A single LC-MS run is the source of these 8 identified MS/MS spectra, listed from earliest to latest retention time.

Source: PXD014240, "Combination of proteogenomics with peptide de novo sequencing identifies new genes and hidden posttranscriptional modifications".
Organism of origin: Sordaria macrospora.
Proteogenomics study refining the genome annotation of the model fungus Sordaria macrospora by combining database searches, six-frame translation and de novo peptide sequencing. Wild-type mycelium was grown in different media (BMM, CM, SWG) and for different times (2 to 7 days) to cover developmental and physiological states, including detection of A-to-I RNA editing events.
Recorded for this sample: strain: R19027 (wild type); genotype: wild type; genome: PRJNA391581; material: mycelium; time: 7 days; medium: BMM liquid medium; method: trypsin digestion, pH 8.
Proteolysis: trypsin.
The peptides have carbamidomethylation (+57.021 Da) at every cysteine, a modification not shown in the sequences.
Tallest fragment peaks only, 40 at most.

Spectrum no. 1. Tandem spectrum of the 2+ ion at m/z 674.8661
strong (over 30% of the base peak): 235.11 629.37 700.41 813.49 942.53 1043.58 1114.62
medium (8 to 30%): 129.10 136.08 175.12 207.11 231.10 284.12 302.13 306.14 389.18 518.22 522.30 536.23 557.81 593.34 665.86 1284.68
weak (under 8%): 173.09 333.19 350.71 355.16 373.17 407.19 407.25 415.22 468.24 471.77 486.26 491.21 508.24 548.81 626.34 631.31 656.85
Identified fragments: imm(Y) 136.08 | int(AT) 173.09 | y1 175.12 | a2 207.11 | int(TE) 231.10 | b2 235.11 | int(ATE-H2O) 284.12 | int(ATE) 302.13 | b3 306.14 | y3 333.19 | y7(2+) 350.71 | int(AATE) 373.17 | b4-H2O 389.18 | b4 407.19 | y8(2+) 407.25 | int(ATEI) 415.22 | y9(2+) 471.77 | a5 508.24 | b5-H2O 518.22 | y10(2+) 522.30 | b5 536.23 | y11-H2O(2+) 548.81 | y11(2+) 557.81 | y12(2+) 593.34 | y6 629.37 | b6-H2O 631.31 | prec-H2O(2+) 665.86 | y7 700.41 | y8 813.49 | y9 942.53 | y10 1043.58 | y11 1114.62
Best candidate: YAATEIAPAKSAR (prob. 0.99)
Elemental formula: C59H97N17O19
Monoisotopic mass: 1347.7147 Da
Error: +2.2 ppm
Bond coverage: 9 of 12
Observed mass: 1347.718 Da
Stretches of unproven order: P8-K10, S11-A12

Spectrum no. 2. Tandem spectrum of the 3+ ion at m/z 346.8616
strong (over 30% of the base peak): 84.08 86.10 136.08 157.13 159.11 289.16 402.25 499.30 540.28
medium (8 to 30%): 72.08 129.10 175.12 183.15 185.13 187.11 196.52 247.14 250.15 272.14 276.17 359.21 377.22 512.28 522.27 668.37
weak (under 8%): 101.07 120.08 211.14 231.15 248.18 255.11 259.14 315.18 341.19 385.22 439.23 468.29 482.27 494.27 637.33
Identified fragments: imm(K-NH3) 84.08 | imm(L/I) 86.10 | imm(F) 120.08 | imm(Y) 136.08 | y1 175.12 | int(PI-CO) 183.15 | int(PI) 211.14 | a2 248.18 | y4(2+) 250.15 | b2-NH3 259.14 | y2-NH3 272.14 | b2 276.17 | y2 289.16 | b3-H2O 359.21 | b3 377.22 | y3-NH3 385.22 | y3 402.25 | y4-NH3 482.27 | y4 499.30 | a4 512.28 | b4-H2O 522.27 | b4 540.28 | b5 637.33
Best candidate: KFTYPINR (prob. 0.99)
Elemental formula: C49H75N13O12
Monoisotopic mass: 1037.5658 Da
Error: -2.7 ppm
Bond coverage: 6 of 7
Observed mass: 1037.563 Da
Stretches of unproven order: K1-F2

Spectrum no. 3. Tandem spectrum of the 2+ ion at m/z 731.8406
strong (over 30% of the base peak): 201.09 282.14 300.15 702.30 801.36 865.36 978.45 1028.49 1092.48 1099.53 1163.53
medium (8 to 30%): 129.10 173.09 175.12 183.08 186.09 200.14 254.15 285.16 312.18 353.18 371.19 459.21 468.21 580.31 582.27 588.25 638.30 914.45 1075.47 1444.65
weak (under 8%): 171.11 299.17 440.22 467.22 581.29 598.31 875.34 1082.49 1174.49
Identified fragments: int(AV) 171.11 | a2 173.09 | y1 175.12 | b2-H2O 183.08 | int(AN) 186.09 | b2 201.09 | b3-H2O 282.14 | int(VAN) 285.16 | int(ANL) 299.17 | b3 300.15 | y2 312.18 | b4-H2O 353.18 | b4 371.19 | y3 459.21 | b5-H2O 467.22 | b5-NH3 468.21 | b6-H2O 580.31 | b6-NH3 581.29 | y9(2+) 582.27 | y4 588.25 | b6 598.31 | y5-CH4SO 638.30 | y5 702.30 | y6-CH4SO 801.36 | y6 865.36 | y7-CH4SO 914.45 | y7 978.45 | y8-CH4SO 1028.49 | y8-NH3 1075.47 | y8 1092.48 | y9-CH4SO 1099.53 | y9 1163.53
Best candidate: EAVANLYNEM(ox)HR (prob. 0.99)
Elemental formula: C61H95N19O21S
Monoisotopic mass: 1461.6671 Da
Error: -0.3 ppm
Bond coverage: 10 of 11
Observed mass: 1461.667 Da
Stretches of unproven order: E1-A2

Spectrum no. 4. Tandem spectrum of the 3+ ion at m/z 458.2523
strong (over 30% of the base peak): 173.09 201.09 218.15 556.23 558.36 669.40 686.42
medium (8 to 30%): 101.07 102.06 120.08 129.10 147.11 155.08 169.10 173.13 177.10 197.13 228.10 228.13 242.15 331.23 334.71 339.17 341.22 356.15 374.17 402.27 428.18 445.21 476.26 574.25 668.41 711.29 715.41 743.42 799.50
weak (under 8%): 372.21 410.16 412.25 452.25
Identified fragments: imm(E) 102.06 | y1-H2O 129.10 | y1 147.11 | a2 173.09 | b2 201.09 | y2 218.15 | int(GVA) 228.13 | int(QI) 242.15 | y3 331.23 | int(GVAL) 341.22 | int(SGTQ) 374.17 | y4 402.27 | b5-H2O 428.18 | prec-H2O(3+) 452.25 | b6-H2O 556.23 | y6 558.36 | b6 574.25 | y7-NH3 669.40 | y7 686.42 | y8 799.50
Best candidate: AESGTQIQGVALAK (prob. 0.99)
Elemental formula: C58H101N17O21
Monoisotopic mass: 1371.7358 Da
Error: -0.5 ppm
Bond coverage: 8 of 13
Observed mass: 1371.735 Da
Stretches of unproven order: A1-E2, S3-Q6, G9-V10

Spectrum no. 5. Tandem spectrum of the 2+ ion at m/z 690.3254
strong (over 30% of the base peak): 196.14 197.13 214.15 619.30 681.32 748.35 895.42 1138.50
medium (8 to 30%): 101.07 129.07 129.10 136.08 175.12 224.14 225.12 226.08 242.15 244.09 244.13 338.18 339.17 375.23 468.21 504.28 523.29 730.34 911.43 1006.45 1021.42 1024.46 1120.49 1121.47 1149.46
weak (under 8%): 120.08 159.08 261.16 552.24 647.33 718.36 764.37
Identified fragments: a1 101.07 | imm(F) 120.08 | y1 175.12 | a2 214.15 | b2-H2O 224.14 | b2-NH3 225.12 | int(NE-H2O) 226.08 | b2 242.15 | int(NE) 244.09 | b3-H2O 338.18 | b3-NH3 339.17 | y3 375.23 | b4-NH3 468.21 | y4 504.28 | y5 619.30 | prec-H2O(2+) 681.32 | y6-H2O 730.34 | y6 748.35 | y7 895.42 | y8-H2O 1006.45 | y8 1024.46 | y9-H2O 1120.49 | y9-NH3 1121.47 | y9 1138.50
Best candidate: QINEFEDELSR (prob. 0.99)
Elemental formula: C58H90N16O23
Monoisotopic mass: 1378.6365 Da
Error: -0.2 ppm
Bond coverage: 8 of 10
Observed mass: 1378.636 Da
Stretches of unproven order: Q1-I2, L9-S10

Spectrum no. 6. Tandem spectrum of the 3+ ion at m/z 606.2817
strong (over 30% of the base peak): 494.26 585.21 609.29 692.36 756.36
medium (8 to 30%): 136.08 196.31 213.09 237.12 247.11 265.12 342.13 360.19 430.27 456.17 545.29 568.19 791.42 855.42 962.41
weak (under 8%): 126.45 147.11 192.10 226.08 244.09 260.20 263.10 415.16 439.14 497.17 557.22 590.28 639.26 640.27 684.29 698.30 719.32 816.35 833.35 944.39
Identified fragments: imm(Y) 136.08 | y1 147.11 | int(PD) 213.09 | int(EN-H2O) 226.08 | a2 237.12 | int(EN) 244.09 | b2-H2O 247.11 | y2 260.20 | int(FD) 263.10 | b2 265.12 | int(PDE) 342.13 | b3-H2O 360.19 | y4-CH4SO 430.27 | int(PDEN) 456.17 | y4 494.26 | int(FDSM(ox)) 497.17 | y5-CH4SO 545.29 | int(PDENE) 585.21 | b5 590.28 | y5 609.29 | y6-CH4SO 692.36 | b6 719.32 | y6 756.36 | b7-NH3 816.35 | y7 855.42 | b8-H2O 944.39 | b8 962.41
Best candidate: YTLPDENEVFDSM(ox)LK (prob. 0.99)
Elemental formula: C80H121N17O29S
Monoisotopic mass: 1815.8237 Da
Error: -0.2 ppm
Bond coverage: 9 of 14
Observed mass: 1815.823 Da
Stretches of unproven order: Y1-T2, L3-D5, N7-E8, S12-M13

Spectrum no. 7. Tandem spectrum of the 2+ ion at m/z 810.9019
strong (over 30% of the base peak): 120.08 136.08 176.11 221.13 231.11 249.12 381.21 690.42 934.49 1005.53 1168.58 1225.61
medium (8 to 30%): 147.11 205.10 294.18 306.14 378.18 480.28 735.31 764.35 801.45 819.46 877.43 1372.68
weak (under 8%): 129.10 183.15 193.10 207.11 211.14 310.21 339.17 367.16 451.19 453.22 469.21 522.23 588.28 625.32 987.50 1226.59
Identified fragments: y1-H2O 129.10 | imm(Y) 136.08 | y1 147.11 | int(PI-CO) 183.15 | int(FG) 205.10 | int(PI) 211.14 | a2 221.13 | b2-H2O 231.11 | b2 249.12 | y2 294.18 | int(TFG) 306.14 | int(PIV) 310.21 | b3-H2O 378.18 | y3 381.21 | b4 453.22 | int(TFGY) 469.21 | y4 480.28 | y6 690.42 | y7-H2O 801.45 | y7 819.46 | y8 934.49 | y9 1005.53 | y10 1168.58 | y11 1225.61 | y12 1372.68
Best candidate: FTFGYADEPIVSFK (prob. 0.99)
Elemental formula: C79H109N15O22
Monoisotopic mass: 1619.7872 Da
Error: +1.3 ppm
Bond coverage: 11 of 13
Observed mass: 1619.789 Da
Stretches of unproven order: F1-T2, P9-I10

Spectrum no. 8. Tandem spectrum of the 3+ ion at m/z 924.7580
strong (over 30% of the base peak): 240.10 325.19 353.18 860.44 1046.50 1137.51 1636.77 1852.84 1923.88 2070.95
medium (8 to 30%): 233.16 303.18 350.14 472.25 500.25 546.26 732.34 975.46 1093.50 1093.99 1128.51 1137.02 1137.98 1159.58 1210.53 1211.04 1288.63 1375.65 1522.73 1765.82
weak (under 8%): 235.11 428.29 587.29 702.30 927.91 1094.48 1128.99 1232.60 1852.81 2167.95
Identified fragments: int(FS) 235.11 | b2 240.10 | y2 303.18 | a3 325.19 | int(FSD) 350.14 | b3 353.18 | a4 472.25 | b4 500.25 | y4 546.26 | b5 587.29 | b6 702.30 | y5 732.34 | y6 860.44 | y7 975.46 | y8 1046.50 | y18(2+) 1093.50 | y9 1159.58 | y10 1288.63 | y11 1375.65 | y12 1522.73 | y13 1636.77 | y14 1765.82 | y15 1852.84 | y16 1923.88 | y17 2070.95 | y18-H2O 2167.95
Best candidate: (pyro)-QQLFSDFASENFSELADKWNEQR (prob. 0.99)
Elemental formula: C123H174N32O42
Monoisotopic mass: 2771.2463 Da
Error: +2.1 ppm
Bond coverage: 19 of 22
Observed mass: 2771.252 Da
Stretches of unproven order: Q1-Q2, N20-E21, Q22-R23